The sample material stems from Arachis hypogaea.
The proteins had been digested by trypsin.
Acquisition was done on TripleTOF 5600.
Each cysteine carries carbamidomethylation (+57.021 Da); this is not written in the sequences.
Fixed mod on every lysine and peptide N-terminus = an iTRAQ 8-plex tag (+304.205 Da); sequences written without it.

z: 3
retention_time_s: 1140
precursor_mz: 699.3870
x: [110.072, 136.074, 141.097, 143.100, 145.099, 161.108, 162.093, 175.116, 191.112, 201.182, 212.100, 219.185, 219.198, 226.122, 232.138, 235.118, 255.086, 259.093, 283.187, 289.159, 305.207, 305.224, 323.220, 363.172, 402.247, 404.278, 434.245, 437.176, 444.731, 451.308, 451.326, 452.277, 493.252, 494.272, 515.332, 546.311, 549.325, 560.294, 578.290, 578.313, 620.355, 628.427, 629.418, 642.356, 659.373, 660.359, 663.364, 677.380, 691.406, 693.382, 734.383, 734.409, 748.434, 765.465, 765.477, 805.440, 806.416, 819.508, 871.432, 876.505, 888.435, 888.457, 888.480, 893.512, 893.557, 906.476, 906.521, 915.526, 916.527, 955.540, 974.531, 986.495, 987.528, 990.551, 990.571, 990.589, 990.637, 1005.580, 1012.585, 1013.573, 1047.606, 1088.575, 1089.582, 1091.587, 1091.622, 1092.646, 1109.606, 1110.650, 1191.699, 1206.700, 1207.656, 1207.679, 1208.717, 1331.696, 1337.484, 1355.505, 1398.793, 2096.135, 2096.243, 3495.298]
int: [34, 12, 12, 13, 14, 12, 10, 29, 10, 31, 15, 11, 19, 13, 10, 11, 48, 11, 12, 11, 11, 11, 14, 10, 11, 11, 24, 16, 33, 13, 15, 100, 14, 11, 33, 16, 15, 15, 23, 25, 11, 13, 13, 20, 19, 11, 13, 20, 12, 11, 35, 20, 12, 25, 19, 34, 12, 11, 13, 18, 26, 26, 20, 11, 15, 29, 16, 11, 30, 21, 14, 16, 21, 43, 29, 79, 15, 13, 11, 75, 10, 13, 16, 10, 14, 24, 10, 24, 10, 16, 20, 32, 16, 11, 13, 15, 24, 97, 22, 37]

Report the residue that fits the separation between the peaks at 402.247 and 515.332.
The peaks are 113.085 apart, matching leucine or isoleucine (L/I) with residue mass 113.084.

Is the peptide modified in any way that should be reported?
Nope.

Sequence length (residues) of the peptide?
17 residues long.

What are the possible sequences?
EGSVGATVTPQHLILNR
Confidence: near certain, 99%
Close rivals: n/a

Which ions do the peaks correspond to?
110.072 -> immonium H, 175.116 -> y1, 289.159 -> y2, 402.247 -> y3, 515.332 -> y4, 546.311 -> y9 2+, 560.294 -> b3-H2O, 578.313 -> b3, 628.427 -> y5, 659.373 -> b4-H2O, 677.380 -> b4, 693.382 -> precursor-H2O 3+, 734.409 -> b5, 748.434 -> y6-NH3, 765.477 -> y6, 805.440 -> b6, 876.505 -> y7-NH3, 888.480 -> b7-H2O, 906.476 -> b7, 987.528 -> b8-H2O, 990.589 -> y8, 1088.575 -> b9-H2O, 1089.582 -> b9-H2O isotope, 1091.622 -> y9, 1331.696 -> b11

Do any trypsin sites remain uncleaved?
No.

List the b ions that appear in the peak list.
b3, b4, b5, b6, b7 and b11.

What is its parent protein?
Dihydroorotase, mitochondrial (Ahy_A08g040461, A0A445BZA4), residues 723 to 739; it is shared, with other genes numbering 3.